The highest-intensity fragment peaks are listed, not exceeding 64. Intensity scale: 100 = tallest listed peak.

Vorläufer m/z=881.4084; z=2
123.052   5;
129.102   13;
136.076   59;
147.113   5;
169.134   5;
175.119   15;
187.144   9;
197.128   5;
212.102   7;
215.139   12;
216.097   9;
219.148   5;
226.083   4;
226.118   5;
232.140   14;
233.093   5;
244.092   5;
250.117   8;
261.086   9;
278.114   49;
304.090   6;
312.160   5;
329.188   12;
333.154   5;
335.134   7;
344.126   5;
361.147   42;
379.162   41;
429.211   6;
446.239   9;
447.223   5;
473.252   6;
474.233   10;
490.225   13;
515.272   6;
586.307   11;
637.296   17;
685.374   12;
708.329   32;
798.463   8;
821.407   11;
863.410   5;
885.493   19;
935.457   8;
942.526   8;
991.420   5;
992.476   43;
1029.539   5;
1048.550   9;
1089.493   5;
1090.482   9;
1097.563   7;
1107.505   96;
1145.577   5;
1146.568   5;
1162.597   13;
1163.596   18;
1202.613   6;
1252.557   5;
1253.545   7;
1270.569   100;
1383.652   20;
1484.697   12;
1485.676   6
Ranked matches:
  YNTLYN[Deamidated]GNIAFEEGR (almost certain, 99%)
Mods: deamidation on N6
Calculated mass: 1760.8006 Da
Mass error: +0.9 ppm
Matched intensity: 72%
Measured neutral mass: 1760.802 Da
Annotation: {"y1": 175.119, "y2": 232.140, "y4": 490.225, "y5": 637.296, "y6": 708.329, "y7": 821.407, "y8": 935.457, "y9": 992.476, "y10": 1107.505, "y11": 1270.569, "y12": 1383.652, "y13": 1484.697, "b2": 278.114, "b3": 379.162, "y10-H2O": 1089.493, "y10-NH3": 1090.482, "y11-H2O": 1252.557, "y11-NH3": 1253.545, "b2-NH3": 261.086, "b3-H2O": 361.147, "b4-H2O": 474.233, "a2": 250.117, "int(TL-CO)": 187.144, "int(TL-H2O)": 197.128, "int(TL)": 215.139, "int(NT)": 216.097, "int(NIAF)": 446.239, "imm. Y": 136.076}

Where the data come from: Sampled organism(s): Maribacter sp. MAR_2009_72. Sample conditions: strain: MAR_2009_72 (DSM 29384); material: cells; medium: HaHa_100V with 0.3 g/L casamino acids; treatment: galactose; dose: 2 g/L; time: harvest at OD600 0.25. Protease used: trypsin. MS2 spectra: HCD, acquired on Q Exactive HF.